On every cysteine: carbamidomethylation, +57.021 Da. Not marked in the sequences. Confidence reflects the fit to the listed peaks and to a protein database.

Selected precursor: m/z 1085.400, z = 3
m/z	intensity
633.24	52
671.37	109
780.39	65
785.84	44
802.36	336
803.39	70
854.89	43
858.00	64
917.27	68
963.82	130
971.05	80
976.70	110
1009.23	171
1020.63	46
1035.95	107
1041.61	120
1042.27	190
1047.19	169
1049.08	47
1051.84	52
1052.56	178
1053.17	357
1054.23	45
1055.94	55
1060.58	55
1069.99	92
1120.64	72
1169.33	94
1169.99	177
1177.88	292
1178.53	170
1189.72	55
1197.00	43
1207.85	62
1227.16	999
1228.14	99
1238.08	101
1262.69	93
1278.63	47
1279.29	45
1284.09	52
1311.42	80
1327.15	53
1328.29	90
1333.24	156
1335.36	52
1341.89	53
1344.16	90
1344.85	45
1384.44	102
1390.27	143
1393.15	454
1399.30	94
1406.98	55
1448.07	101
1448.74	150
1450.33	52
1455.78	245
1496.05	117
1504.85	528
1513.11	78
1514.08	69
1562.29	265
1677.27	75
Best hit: GGEIIYFRDS[Phospho]DDEHPDS[Phospho]DEDPDDDLDI, probability 95%
Formula: C129H186N32O63P2
Monoisotopic mass: 3253.1810 Da
Matched intensity: 61%
Backbone bonds with an ion: 10 of 26
Observed mass: 3253.178 Da
Order not fixed by the main ion series: G1-I5, R8-D16, S17-E19, P21-D22
Annotation:
  633.24 b6
  780.39 b7
  785.84 b20-H3PO4+++
  802.36 y7
  803.39 y7 isotope
  854.89 y15-H3PO4++
  917.27 y8
  963.82 b16++
  1053.17 precursor-H3PO4+++
  1055.94 b18-H3PO4++
  1169.33 b19++
  1177.88 b20-H3PO4++
  1227.16 b20++
  1238.08 y20++
  1262.69 y21-H3PO4++
  1284.09 b22-H3PO4++
  1311.42 y21++
  1328.29 y11
  1333.24 b22++
  1341.89 b23-H3PO4++
  1344.16 y22-H3PO4++
  1393.15 y22++
  1399.30 b24-H3PO4++
  1448.07 b24++
  1455.78 b25-H3PO4++
  1504.85 b25++
  1513.11 b26-H3PO4++
  1562.29 b26++

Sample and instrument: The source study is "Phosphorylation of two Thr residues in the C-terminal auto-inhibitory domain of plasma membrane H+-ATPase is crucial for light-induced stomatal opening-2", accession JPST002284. Species sampled: Arabidopsis thaliana. Sample details: material: guard cell protoplasts; extract: phosphopeptide enrichment (HAMMOC titania). The digestion used trypsin. Note that the instrument was LTQ Orbitrap. Low-resolution MS/MS; allow 0.5 m/z on fragment masses.